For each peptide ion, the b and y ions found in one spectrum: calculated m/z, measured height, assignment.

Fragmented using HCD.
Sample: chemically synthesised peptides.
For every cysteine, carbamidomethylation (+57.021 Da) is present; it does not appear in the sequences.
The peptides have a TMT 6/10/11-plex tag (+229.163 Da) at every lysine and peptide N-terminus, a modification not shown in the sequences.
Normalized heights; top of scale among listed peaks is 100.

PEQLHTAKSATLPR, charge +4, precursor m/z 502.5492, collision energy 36
175.12, int 15 [y(1)]
272.17, int 7 [y(2)]
385.26, int 2 [y(3)]
417.74, int 11 [b(5)(2+)]
437.60, int 8 [y(10)(3+)]
455.27, int 6 [b(8)(3+)]
456.27, int 31 [b(2)]
468.26, int 8 [b(6)(2+)]
475.29, int 2 [y(11)(3+)]
484.29, int 2 [b(9)(3+)]
486.30, int 7 [y(4)]
501.32, int 14 [y(7)(2+)]
503.78, int 2 [b(7)(2+)]
507.96, int 3 [b(10)(3+)]
536.84, int 42 [y(8)(2+)]
541.65, int 2 [b(11)(3+)]
557.34, int 7 [y(5)]
579.34, int 3 [b(12)(3+)]
584.32, int 65 [b(3)]
587.36, int 100 [y(9)(2+)]
611.69, int 9 [b(13)(3+)]
644.37, int 8 [y(6)]
655.89, int 27 [y(10)(2+)]
697.41, int 38 [b(4)]
712.43, int 4 [y(11)(2+)]
776.46, int 1 [y(12)(2+)]

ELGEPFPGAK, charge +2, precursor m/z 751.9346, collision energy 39
359.21, int 52 [b(1)]
376.28, int 25 [y(1)]
472.30, int 23 [b(2)]
504.33, int 6 [y(3)]
529.32, int 24 [b(3)]
601.39, int 100 [y(4)]
658.36, int 60 [b(4)]
748.46, int 9 [y(5)]
755.41, int 10 [b(5)]
845.51, int 43 [y(6)]
902.48, int 16 [b(6)]
974.55, int 2 [y(7)]
1031.57, int 9 [y(8)]
1056.56, int 3 [b(8)]
1127.59, int 3 [b(9)]
1144.66, int 6 [y(9)]

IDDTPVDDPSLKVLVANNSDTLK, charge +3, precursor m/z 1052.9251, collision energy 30
343.25, int 11 [b(1)]
376.28, int 21 [y(1)]
458.28, int 15 [b(2)]
489.36, int 4 [y(2)]
573.31, int 39 [b(3)]
590.41, int 17 [y(3)]
674.36, int 14 [b(4)]
792.47, int 5 [y(5)]
877.98, int 14 [b(12)(2+)]
880.54, int 7 [y(12)(2+)]
906.51, int 4 [y(6)]
927.52, int 13 [b(13)(2+)]
937.08, int 4 [y(13)(2+)]
984.06, int 16 [b(14)(2+)]
985.50, int 22 [b(7)]
1020.55, int 31 [y(7)]
1029.12, int 100 [y(15)(2+)]
1033.59, int 18 [b(15)(2+)]
1069.11, int 9 [b(16)(2+)]
1086.64, int 13 [y(16)(2+)]
1091.59, int 20 [y(8)]
1100.53, int 60 [b(8)]
1183.15, int 4 [b(18)(2+)]
1190.66, int 11 [y(9)]
1242.21, int 12 [y(19)(2+)]
1284.18, int 8 [b(20)(2+)]
1292.73, int 20 [y(20)(2+)]
1303.74, int 9 [y(10)]
1350.25, int 4 [y(21)(2+)]
1402.81, int 7 [y(11)]

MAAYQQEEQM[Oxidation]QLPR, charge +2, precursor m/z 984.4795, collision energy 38
175.12, int 19 [y(1)]
272.17, int 54 [y(2)]
361.21, int 100 [b(1)]
385.26, int 16 [y(3)]
432.25, int 88 [b(2)]
503.28, int 79 [b(3)]
513.31, int 14 [y(4)]
666.35, int 32 [b(4)]
788.41, int 1 [y(6)]
794.41, int 24 [b(5)]
917.45, int 4 [y(7)]
922.47, int 14 [b(6)]
1051.51, int 12 [b(7)]
1180.55, int 11 [b(8)]
1308.61, int 5 [b(9)]

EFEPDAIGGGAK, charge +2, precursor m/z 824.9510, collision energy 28
359.21, int 41 [b(1)]
376.28, int 22 [y(1)]
447.31, int 6 [y(2)]
504.33, int 8 [y(3)]
506.28, int 23 [b(2)]
507.79, int 5 [y(9)(2+)]
561.36, int 11 [y(4)]
618.38, int 51 [y(5)]
635.32, int 100 [b(3)]
645.85, int 1 [y(11)(2+)]
731.46, int 13 [y(6)]
732.38, int 2 [b(4)]
802.50, int 75 [y(7)]
847.40, int 68 [b(5)]
917.53, int 3 [y(8)]
918.44, int 15 [b(6)]
1014.58, int 71 [y(9)]
1031.52, int 18 [b(7)]
1088.55, int 5 [b(8)]
1143.62, int 9 [y(10)]
1145.57, int 3 [b(9)]
1202.59, int 2 [b(10)]
1273.63, int 5 [b(11)]
1290.69, int 13 [y(11)]

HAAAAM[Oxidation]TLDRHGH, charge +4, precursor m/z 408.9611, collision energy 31
156.08, int 36 [y(1)]
184.12, int 30 [b(1)(2+)]
213.10, int 17 [y(2)]
219.64, int 51 [b(2)(2+)]
253.63, int 5 [y(4)(2+)]
255.16, int 46 [b(3)(2+)]
290.67, int 33 [b(4)(2+)]
311.15, int 2 [y(5)(2+)]
326.19, int 17 [b(5)(2+)]
350.16, int 5 [y(3)]
351.83, int 1 [y(9)(3+)]
367.23, int 100 [b(1)]
367.69, int 6 [y(6)(2+)]
399.71, int 7 [b(6)(2+)]
418.21, int 14 [y(7)(2+)]
438.27, int 41 [b(2)]
450.23, int 1 [b(7)(2+)]
491.73, int 10 [y(8)(2+)]
493.26, int 1 [b(12)(3+)]
506.26, int 9 [y(4)]
509.30, int 20 [b(3)]
527.25, int 11 [y(9)(2+)]
562.77, int 12 [y(10)(2+)]
580.34, int 13 [b(4)]
598.29, int 6 [y(11)(2+)]
621.29, int 14 [y(5)]
642.34, int 2 [b(10)(2+)]
651.38, int 7 [b(5)]
734.37, int 8 [y(6)]
835.42, int 9 [y(7)]

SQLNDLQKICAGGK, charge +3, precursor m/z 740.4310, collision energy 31
317.20, int 10 [b(1)]
376.28, int 15 [y(1)]
433.30, int 5 [y(2)]
445.26, int 14 [b(2)]
490.32, int 18 [y(3)]
558.34, int 9 [b(3)]
561.36, int 16 [y(4)]
596.37, int 13 [y(7)(2+)]
660.40, int 11 [y(8)(2+)]
672.39, int 4 [b(4)]
693.41, int 48 [b(8)(2+)]
716.94, int 100 [y(9)(2+)]
721.39, int 57 [y(5)]
749.95, int 54 [b(9)(2+)]
774.45, int 9 [y(10)(2+)]
787.41, int 59 [b(5)]
829.97, int 26 [b(10)(2+)]
831.47, int 16 [y(11)(2+)]
834.47, int 21 [y(6)]
865.49, int 16 [b(11)(2+)]
888.02, int 16 [y(12)(2+)]
894.00, int 7 [b(12)(2+)]
900.50, int 8 [b(6)]
922.51, int 7 [b(13)(2+)]
952.05, int 16 [y(13)(2+)]
1028.56, int 8 [b(7)]
1191.73, int 5 [y(7)]

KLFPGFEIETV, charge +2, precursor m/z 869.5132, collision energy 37
118.09, int 3 [y(1)]
219.13, int 9 [y(2)]
501.33, int 16 [b(5)(2+)]
574.87, int 23 [b(6)(2+)]
587.43, int 14 [b(1)]
639.39, int 100 [b(7)(2+)]
695.93, int 21 [b(8)(2+)]
700.51, int 11 [b(2)]
760.45, int 21 [b(9)(2+)]
810.97, int 2 [b(10)(2+)]
847.58, int 17 [b(3)]
891.45, int 2 [y(8)]
1001.65, int 3 [b(5)]
1148.72, int 3 [b(6)]
1277.77, int 10 [b(7)]
1390.85, int 2 [b(8)]

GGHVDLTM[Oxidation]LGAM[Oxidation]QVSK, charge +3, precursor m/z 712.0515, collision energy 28
348.19, int 17 [b(5)(2+)]
376.28, int 19 [y(1)]
404.73, int 11 [b(6)(2+)]
419.24, int 14 [y(5)(2+)]
455.25, int 22 [b(7)(2+)]
463.31, int 100 [y(2)]
481.27, int 6 [b(3)]
528.77, int 56 [b(8)(2+)]
539.81, int 11 [y(8)(2+)]
562.38, int 47 [y(3)]
580.34, int 8 [b(4)]
585.31, int 28 [b(9)(2+)]
613.33, int 8 [y(9)(2+)]
613.82, int 61 [b(10)(2+)]
649.34, int 47 [b(11)(2+)]
663.85, int 3 [y(10)(2+)]
690.43, int 39 [y(4)]
695.37, int 14 [b(5)]
722.86, int 28 [b(12)(2+)]
786.89, int 22 [b(13)(2+)]
808.45, int 11 [b(6)]
836.42, int 11 [b(14)(2+)]
837.47, int 19 [y(5)]
908.51, int 11 [y(6)]
909.50, int 11 [b(7)]
965.53, int 22 [y(7)]
1056.53, int 8 [b(8)]
1078.61, int 6 [y(8)]
1169.62, int 8 [b(9)]
1226.64, int 6 [b(10)]
1297.68, int 6 [b(11)]

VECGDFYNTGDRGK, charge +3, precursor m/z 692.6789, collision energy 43
295.20, int 42 [y(3)(2+)]
329.24, int 62 [b(1)]
352.72, int 1 [y(4)(2+)]
376.28, int 23 [y(1)]
381.23, int 5 [y(5)(2+)]
431.75, int 5 [y(6)(2+)]
433.30, int 66 [y(2)]
458.28, int 46 [b(2)]
488.77, int 4 [y(7)(2+)]
570.30, int 3 [y(8)(2+)]
589.40, int 12 [y(3)]
618.31, int 12 [b(3)]
643.84, int 18 [y(9)(2+)]
675.33, int 12 [b(4)]
729.86, int 2 [y(11)(2+)]
761.45, int 4 [y(5)]
790.36, int 100 [b(5)]
809.88, int 4 [y(12)(2+)]
862.49, int 2 [y(6)]
874.40, int 4 [y(13)(2+)]
937.43, int 18 [b(6)]
976.54, int 6 [y(7)]
1100.49, int 3 [b(7)]
1139.60, int 4 [y(8)]
1214.53, int 2 [b(8)]
1286.67, int 3 [y(9)]

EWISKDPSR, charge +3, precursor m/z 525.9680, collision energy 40
175.12, int 32 [y(1)]
262.15, int 2 [y(2)]
359.20, int 100 [y(3)]
516.31, int 1 [y(7)(2+)]
545.29, int 14 [b(2)]
551.84, int 6 [b(5)(2+)]
609.35, int 63 [b(6)(2+)]
658.38, int 8 [b(3)]
701.39, int 4 [b(8)(2+)]
745.41, int 3 [b(4)]
918.52, int 1 [y(6)]

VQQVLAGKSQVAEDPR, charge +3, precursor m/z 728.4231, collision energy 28
175.12, int 12 [y(1)]
272.17, int 100 [y(2)]
329.24, int 5 [b(1)]
457.30, int 3 [b(2)]
585.36, int 5 [b(3)]
641.92, int 3 [b(8)(2+)]
684.42, int 5 [b(4)]
685.43, int 3 [b(9)(2+)]
749.46, int 6 [b(10)(2+)]
797.51, int 4 [b(5)]
799.00, int 4 [b(11)(2+)]
834.51, int 3 [b(12)(2+)]
868.55, int 3 [b(6)]
899.04, int 4 [b(13)(2+)]
956.55, int 78 [b(14)(2+)]